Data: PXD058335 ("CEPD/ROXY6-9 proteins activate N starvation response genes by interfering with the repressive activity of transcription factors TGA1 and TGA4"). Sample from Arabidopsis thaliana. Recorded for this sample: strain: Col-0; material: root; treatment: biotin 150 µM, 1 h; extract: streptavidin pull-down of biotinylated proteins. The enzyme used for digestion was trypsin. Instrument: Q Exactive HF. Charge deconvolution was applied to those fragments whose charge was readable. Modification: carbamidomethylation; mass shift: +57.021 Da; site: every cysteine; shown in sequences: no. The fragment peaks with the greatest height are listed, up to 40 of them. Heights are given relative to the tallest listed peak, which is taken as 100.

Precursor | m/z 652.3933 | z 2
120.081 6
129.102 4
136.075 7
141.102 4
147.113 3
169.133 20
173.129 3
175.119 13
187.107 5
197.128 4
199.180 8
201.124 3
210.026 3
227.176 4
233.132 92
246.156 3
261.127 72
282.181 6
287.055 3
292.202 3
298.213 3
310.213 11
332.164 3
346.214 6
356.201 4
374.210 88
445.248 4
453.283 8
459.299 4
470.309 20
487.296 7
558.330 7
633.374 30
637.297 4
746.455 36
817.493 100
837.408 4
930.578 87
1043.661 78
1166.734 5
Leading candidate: M[Oxidation]ILIALYPVVR, 0.99
Mods: oxidation on M1
Molecular formula: C62H106N14O14S
Intensity explained: 89%
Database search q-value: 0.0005
Marked peaks: 817.493 [y7], 233.132 [a2], 374.210 [b3], 930.578 [y8], 1043.661 [y9], 261.127 [b2], 746.455 [y6], 633.374 [y5], 470.309 [y4], 175.119 [y1], 310.213 [b3-CH4SO], 199.180 [internal IL-CO], 453.283 [y4-NH3], 136.075 [immonium Y], 487.296 [b4], 558.330 [b5], 346.214 [a3], 197.128 [b2-CH4SO], 459.299 [a4], 356.201 [b3-H2O], 227.176 [internal IL], 298.213 [internal LIA]